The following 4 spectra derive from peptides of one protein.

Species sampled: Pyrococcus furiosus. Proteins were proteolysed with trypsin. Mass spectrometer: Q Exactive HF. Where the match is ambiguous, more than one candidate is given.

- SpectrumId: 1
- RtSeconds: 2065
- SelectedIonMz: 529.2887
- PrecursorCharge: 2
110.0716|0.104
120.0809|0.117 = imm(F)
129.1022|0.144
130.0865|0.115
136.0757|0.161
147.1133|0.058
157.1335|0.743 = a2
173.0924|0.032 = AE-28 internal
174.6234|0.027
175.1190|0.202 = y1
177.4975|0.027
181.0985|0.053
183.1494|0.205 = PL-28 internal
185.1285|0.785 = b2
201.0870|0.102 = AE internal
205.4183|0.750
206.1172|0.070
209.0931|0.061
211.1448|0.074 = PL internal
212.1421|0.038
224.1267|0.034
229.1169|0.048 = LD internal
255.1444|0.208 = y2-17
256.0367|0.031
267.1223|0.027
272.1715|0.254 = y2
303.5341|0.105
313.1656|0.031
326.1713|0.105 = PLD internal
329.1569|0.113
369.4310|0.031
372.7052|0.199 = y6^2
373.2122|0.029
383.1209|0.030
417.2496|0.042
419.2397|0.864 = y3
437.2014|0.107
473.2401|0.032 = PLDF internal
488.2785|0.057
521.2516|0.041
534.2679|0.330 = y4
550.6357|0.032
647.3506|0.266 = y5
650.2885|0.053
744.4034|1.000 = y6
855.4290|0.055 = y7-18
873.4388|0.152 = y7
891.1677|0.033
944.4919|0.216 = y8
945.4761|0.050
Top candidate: IAEPLDFPR, probability 99%

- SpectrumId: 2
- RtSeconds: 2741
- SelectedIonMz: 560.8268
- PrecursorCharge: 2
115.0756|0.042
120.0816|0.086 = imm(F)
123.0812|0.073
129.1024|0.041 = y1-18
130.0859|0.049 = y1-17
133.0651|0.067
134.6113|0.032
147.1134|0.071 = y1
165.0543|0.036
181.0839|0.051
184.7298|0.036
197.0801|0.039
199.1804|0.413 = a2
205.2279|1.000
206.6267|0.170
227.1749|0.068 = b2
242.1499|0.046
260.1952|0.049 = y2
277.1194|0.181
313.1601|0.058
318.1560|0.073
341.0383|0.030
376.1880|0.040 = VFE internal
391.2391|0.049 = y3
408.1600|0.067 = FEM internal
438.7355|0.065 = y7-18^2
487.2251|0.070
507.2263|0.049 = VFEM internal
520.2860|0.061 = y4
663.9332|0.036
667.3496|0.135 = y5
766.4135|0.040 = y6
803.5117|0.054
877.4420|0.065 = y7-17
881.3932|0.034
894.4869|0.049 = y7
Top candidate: ILQVFEMIK, probability 99%

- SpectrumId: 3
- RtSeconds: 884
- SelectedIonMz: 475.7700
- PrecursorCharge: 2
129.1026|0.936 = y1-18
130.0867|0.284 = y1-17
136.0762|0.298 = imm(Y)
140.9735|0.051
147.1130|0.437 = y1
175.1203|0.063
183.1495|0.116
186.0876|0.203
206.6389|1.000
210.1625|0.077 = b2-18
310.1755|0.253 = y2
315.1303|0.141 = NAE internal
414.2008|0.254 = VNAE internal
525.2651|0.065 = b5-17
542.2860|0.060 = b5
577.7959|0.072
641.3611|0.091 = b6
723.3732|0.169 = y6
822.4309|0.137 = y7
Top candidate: KVNAEVYK, probability 99%

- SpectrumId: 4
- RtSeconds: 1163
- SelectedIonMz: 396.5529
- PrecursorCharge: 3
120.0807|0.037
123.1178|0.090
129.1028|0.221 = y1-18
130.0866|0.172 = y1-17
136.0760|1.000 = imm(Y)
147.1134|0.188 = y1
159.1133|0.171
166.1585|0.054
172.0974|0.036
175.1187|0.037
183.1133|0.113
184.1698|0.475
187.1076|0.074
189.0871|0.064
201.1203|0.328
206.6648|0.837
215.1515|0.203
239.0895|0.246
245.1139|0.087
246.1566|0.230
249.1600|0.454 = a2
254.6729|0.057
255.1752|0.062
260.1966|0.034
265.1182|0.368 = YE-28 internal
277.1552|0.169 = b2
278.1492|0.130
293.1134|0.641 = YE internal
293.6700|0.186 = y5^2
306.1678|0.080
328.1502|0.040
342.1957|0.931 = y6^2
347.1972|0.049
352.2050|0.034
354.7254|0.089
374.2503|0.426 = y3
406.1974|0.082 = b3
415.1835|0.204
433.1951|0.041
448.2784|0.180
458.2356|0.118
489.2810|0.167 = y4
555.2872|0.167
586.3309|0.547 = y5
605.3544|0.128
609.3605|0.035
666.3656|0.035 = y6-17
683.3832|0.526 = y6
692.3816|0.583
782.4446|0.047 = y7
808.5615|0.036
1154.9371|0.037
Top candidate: IYEVPPDARK, probability 99%

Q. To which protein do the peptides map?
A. tRNA(Ile2) 2-agmatinylcytidine synthetase TiaS (tiaS, A0A5C0XU96).

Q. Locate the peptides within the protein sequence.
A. IAEPLDFPR (32-40), KVNAEVYK (129-136), ILQVFEMIK (225-233), IYEVPPDARK (396-405).

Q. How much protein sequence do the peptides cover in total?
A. That is 36 of 424 residues, so 8%.